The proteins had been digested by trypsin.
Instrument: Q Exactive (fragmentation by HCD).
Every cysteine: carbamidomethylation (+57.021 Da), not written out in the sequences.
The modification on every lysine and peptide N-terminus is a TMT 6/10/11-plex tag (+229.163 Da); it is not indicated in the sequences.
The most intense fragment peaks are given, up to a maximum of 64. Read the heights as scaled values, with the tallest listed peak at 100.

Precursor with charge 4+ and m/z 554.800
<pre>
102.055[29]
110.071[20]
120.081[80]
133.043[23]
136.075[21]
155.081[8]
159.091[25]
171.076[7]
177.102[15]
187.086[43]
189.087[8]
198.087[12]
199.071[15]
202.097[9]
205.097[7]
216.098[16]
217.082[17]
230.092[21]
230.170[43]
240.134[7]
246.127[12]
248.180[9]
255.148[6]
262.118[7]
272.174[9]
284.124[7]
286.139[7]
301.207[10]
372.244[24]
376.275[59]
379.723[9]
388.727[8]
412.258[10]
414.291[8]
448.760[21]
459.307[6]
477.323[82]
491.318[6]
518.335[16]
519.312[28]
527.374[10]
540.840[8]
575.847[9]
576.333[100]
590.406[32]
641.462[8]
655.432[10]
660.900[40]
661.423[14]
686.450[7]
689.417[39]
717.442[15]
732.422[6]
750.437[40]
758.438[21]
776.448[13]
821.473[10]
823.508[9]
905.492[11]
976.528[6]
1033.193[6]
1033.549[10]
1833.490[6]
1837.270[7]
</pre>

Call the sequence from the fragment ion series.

Since the precursor at m/z 554.800 has charge 4+, its neutral mass is 2215.171 Da.

The y series goes from the C-terminus, and its starting value is water plus a proton (19.018):
y1 376.275: +357.257 = K(+229.16)
y2 477.323: +101.048 = T
y3 590.406: +113.083 = L/I
y4 750.437: +160.031 = C(+57.02)
y5 821.473: +71.036 = A
Step from the final y ion to the whole peptide (MH+): 1394.71 = residues left unassigned

b-ion ladder, read starting at the N-terminus, from a single proton (1.007):
b1 301.207: +300.200 = A with the terminal +229.16
b2 372.244: +71.037 = A
b3 519.312: +147.068 = F
b4 576.333: +57.021 = G
b5 689.417: +113.084 = L/I
b6 776.448: +87.031 = S
b7 905.492: +129.044 = E
b8 976.528: +71.036 = A
b9 1033.549: +57.021 = G

b 1033.549 plus y 821.473 differs from the neutral mass plus two protons by 362.16 = residues left unassigned

Sequence with mass gaps: AAFGLSEAG[362.16]ACLTK. Leu and Ile weigh the same, so both are written L.

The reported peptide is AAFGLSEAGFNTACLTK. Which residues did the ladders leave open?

FNT accounts for the 362.16 gap (calc. 362.159).
Whole peptide: calculated 2215.171 Da, measured 2215.171.

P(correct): 99%
Annotated peaks: b4 = 576.333, y2 = 477.323, immonium F = 120.081, y1 = 376.275, intact tag = 230.170, y4 = 750.437, b5 = 689.417, y3 = 590.406, immonium E = 102.055, b3 = 519.312, b2 = 372.244, immonium C(cam) = 133.043, b6-H2O = 758.438, internal SE = 217.082, internal NT = 216.098, internal SE-H2O = 199.071, internal FG-CO = 177.102, a5 = 661.423, b6 = 776.448, internal NT-H2O = 198.087, b7 = 905.492, b9 = 1033.549, y5 = 821.473, b1 = 301.207, internal SE-CO = 189.087, internal FG = 205.097, internal FN = 262.118, b8 = 976.528, a3 = 491.318, y4-H2O = 732.422